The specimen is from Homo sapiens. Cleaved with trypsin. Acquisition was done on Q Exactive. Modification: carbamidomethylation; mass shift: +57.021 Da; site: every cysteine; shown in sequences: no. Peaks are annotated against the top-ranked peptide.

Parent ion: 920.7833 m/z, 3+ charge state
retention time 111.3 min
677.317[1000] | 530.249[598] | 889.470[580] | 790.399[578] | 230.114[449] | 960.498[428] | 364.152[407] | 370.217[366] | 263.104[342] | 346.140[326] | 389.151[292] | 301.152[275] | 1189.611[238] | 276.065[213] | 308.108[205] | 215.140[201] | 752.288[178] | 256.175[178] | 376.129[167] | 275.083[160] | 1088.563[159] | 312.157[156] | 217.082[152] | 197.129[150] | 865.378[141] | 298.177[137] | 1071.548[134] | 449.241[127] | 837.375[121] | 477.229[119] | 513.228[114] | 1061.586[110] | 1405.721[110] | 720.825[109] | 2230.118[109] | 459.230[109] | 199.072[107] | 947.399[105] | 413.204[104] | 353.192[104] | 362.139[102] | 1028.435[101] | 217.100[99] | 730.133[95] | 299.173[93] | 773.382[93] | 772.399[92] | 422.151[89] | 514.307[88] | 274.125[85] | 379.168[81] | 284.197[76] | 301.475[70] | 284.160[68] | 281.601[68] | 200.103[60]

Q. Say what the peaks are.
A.
256.175  y2 +TK[Label:13C(6)15N(2)]
370.217  y3 +N
530.249  y4 +C
677.317  y5 +F
790.399  y6 +I
889.470  y7 +V
960.498  y8 +A
1088.563  y9 +Q
1189.611  y10 +T
263.104  b2 +FD
364.152  b3 +T
477.229  b4 +L
752.288  b6 +CD
865.378  b7 +L
1028.435  b8 +Y
353.192  y3-NH3
513.228  y4-NH3
772.399  y6-H2O
773.382  y6-NH3
1071.548  y9-NH3
346.140  b3-H2O
459.230  b4-H2O
449.241  a4
837.375  a7
197.129  int(TL-H2O)
199.072  int(DT-H2O)
200.103  int(QA)
215.140  int(TL)
217.082  int(DT)
230.114  int(TQ)
275.083  int(CN)
276.065  int(CD)
284.197  int(AVI)
299.173  int(QAV)
301.152  int(TQA)
308.108  int(FC)
376.129  int(CNT)
389.151  int(LCD)
422.151  int(FCN)

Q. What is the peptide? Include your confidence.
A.
1. FDTLCDLYDTLTITQAVIFCNTK[Label:13C(6)15N(2)] (very high, 99%)

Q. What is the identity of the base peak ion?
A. Assignment for m/z 677.317: y5, i.e. the last 5 residues (FCNTK), charge 1+.

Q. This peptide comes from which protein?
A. Eukaryotic initiation factor 4A-III (EIF4A3, P38919), residues 265 to 287.